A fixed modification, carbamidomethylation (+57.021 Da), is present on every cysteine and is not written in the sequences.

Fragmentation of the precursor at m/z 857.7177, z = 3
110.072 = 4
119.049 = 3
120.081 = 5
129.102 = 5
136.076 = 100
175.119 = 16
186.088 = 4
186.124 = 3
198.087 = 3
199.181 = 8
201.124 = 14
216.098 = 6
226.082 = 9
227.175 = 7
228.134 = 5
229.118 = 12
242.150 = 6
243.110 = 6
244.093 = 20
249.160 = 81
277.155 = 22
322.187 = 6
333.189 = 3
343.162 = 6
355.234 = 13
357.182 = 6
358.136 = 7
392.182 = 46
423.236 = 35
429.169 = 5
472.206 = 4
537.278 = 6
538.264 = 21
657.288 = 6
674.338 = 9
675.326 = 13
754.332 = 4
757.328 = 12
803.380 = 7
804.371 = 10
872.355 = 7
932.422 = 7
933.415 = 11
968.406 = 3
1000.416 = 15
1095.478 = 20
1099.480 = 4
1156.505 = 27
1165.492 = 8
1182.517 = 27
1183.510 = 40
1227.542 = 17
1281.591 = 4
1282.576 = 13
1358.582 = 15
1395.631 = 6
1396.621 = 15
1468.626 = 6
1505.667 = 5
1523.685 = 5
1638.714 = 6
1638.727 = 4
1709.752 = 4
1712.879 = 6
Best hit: YIDLNENAN[Deamidated]QNVSYEEHNTFR
Probability correct: 0.85
Competing matches: YIDLNENANQN[Deamidated]VSYEEHNTFR - 0.05
The fragments leave the site open.
Molecular formula: C110H159N31O41
Error: +0.1 ppm
Share of listed intensity explained: 64%
Cleavages seen: 16 of 20
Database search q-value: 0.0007
Precursor neutral mass: 2570.131 Da
Assigned peaks for the first candidate:
110.072 = 4 [imm H]
119.049 = 3 [?]
120.081 = 5 [imm F]
129.102 = 5 [?]
136.076 = 100 [imm Y]
175.119 = 16 [y1]
186.088 = 4 [internal NA]
186.124 = 3 [?]
198.087 = 3 [internal NT-H2O]
199.181 = 8 [?]
201.124 = 14 [internal ID-CO]
216.098 = 6 [internal NT]
226.082 = 9 [internal NE-H2O]
227.175 = 7 [?]
228.134 = 5 [internal LN]
229.118 = 12 [internal ID]
242.150 = 6 [?]
243.110 = 6 [internal QN]
244.093 = 20 [internal NE]
249.160 = 81 [a2]
277.155 = 22 [b2]
322.187 = 6 [y2]
333.189 = 3 [?]
343.162 = 6 [internal DLN]
355.234 = 13 [?]
357.182 = 6 [?]
358.136 = 7 [internal NEN]
392.182 = 46 [b3]
423.236 = 35 [y3]
429.169 = 5 [internal NENA]
472.206 = 4 [internal DLNE]
537.278 = 6 [y4]
538.264 = 21 [?]
657.288 = 6 [?]
674.338 = 9 [y5]
675.326 = 13 [?]
754.332 = 4 [?]
757.328 = 12 [?]
803.380 = 7 [y6]
804.371 = 10 [?]
872.355 = 7 [?]
932.422 = 7 [y7]
933.415 = 11 [?]
968.406 = 3 [y16-NH3²⁺]
1000.416 = 15 [?]
1095.478 = 20 [y8]
1099.480 = 4 [?]
1156.505 = 27 [?]
1165.492 = 8 [y9-NH3]
1182.517 = 27 [y9]
1183.510 = 40 [?]
1227.542 = 17 [?]
1281.591 = 4 [y10]
1282.576 = 13 [?]
1358.582 = 15 [?]
1395.631 = 6 [y11]
1396.621 = 15 [?]
1468.626 = 6 [?]
1505.667 = 5 [y12-H2O]
1523.685 = 5 [y12]
1638.714 = 6 [y13]
1638.727 = 4 [?]
1709.752 = 4 [y14]
1712.879 = 6 [?]

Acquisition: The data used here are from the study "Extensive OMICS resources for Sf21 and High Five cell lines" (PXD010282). Species in the dataset: Spodoptera frugiperda and Trichoplusia ni. Digestion was done with trypsin. These are deconvoluted peaks, so an ion of higher charge, the precursor included, can appear at its 1+ m/z.